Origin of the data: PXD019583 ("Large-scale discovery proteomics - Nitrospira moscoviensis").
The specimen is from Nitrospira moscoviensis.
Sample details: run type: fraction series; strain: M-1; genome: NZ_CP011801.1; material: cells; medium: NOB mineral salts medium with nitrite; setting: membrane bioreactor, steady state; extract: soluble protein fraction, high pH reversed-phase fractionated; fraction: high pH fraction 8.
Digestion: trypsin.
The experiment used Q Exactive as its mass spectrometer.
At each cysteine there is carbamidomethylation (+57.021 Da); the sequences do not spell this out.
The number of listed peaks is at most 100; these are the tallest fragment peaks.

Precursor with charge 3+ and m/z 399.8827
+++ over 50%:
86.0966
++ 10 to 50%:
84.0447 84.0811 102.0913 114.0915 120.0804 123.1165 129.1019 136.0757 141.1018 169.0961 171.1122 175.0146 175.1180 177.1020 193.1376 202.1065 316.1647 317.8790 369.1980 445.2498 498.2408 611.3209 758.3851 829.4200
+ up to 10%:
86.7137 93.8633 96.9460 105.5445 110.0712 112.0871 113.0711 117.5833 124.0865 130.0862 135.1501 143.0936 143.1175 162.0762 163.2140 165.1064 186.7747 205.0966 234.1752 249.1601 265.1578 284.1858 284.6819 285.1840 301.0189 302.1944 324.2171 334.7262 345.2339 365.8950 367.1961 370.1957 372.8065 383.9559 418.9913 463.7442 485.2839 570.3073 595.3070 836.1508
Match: IGTPAFIEGHR
Assignment confidence: 99%
Alternatives: none in contention
PTMs: none | Error: -3.3 ppm | Explained intensity: 37% | Cleavages seen: 8 of 10 | Source protein: Putative Oxidoreductase, Gfo/Idh/MocA family (NITMOv2_3534, A0A0K2GG66) | Species: Nitrospira moscoviensis | Termini: one end was not made by the enzyme
Fragment matches: 86.0966 = imm L/I | 120.0804 = imm F | 175.1180 = y1 | 498.2408 = y4 | 758.3851 = y6 | 369.1980 = y3 | 829.4200 = y7 | 171.1122 = b2 | 316.1647 = internal PAF | 611.3209 = y5 | 84.0447 = imm E-H2O | 143.1175 = a2 | 112.0871 = imm R-NH3 | 110.0712 = imm H | 463.7442 = y8^2+